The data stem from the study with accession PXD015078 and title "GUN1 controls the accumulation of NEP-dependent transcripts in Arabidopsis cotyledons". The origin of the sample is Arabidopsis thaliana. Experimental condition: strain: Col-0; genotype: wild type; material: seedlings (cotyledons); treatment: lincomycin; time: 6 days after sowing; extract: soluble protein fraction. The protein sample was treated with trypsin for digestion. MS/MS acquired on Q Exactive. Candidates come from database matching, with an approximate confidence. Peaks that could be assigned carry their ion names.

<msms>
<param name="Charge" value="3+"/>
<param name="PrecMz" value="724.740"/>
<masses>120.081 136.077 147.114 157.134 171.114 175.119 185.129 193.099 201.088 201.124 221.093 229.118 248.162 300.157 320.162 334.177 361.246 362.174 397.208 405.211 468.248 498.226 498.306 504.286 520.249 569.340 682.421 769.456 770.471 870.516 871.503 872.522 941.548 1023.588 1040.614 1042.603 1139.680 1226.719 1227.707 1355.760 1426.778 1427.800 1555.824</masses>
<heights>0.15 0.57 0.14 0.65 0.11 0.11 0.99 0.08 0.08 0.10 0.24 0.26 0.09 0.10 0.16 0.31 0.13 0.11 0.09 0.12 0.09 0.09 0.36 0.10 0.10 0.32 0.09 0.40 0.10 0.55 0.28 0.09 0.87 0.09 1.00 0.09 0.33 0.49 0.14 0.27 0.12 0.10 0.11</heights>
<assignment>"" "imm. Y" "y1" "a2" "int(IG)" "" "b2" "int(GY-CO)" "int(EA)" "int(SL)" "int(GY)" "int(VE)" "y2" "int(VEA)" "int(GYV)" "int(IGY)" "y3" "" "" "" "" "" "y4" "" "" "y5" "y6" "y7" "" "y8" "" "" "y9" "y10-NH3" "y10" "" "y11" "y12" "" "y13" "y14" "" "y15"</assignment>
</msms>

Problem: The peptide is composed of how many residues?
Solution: 21 residues.

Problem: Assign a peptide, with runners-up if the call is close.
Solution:
- LAIGYVEAESVVATSLAHLTK, confident, 99%